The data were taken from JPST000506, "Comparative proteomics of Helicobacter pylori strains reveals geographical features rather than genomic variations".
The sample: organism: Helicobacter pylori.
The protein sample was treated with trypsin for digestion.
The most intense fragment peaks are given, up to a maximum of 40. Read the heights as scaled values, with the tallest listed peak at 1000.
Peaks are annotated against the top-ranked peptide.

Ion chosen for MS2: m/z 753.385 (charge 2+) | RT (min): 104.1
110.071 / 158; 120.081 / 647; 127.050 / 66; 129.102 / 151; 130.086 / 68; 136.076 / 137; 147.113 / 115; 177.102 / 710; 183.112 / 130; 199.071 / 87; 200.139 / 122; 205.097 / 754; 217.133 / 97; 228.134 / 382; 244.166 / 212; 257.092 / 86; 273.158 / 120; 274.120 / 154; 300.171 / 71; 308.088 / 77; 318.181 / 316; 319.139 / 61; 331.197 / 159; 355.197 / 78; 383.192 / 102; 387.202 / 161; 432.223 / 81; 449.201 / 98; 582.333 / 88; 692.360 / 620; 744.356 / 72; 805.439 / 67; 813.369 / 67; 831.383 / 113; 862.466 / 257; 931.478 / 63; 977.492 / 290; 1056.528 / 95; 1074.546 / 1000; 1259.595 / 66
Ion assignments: 147.113 y(1); 244.166 y(2); 331.197 y(3); 692.360 y(6); 805.439 y(7); 862.466 y(8); 977.492 y(9); 1074.546 y(10); 205.097 b(2); 318.181 b(3); 432.223 b(4); 129.102 y(1)-H2O; 130.086 y(1)-NH3; 1056.528 y(10)-H2O; 300.171 b(3)-H2O; 177.102 a(2); 200.139 int LN-CO; 228.134 int LN; 383.192 int PN[Deamidated]GL; 449.201 int PTYS; 120.081 immonium F; 136.076 immonium Y
Best match: GFLNPN[Deamidated]GLPTYSPK - near certain
Modified residues: deamidation on N6; Bond coverage: 10 of 13; Neutral mass: 1504.755 Da; Stretches of unproven order: G1-F2, P9-Y11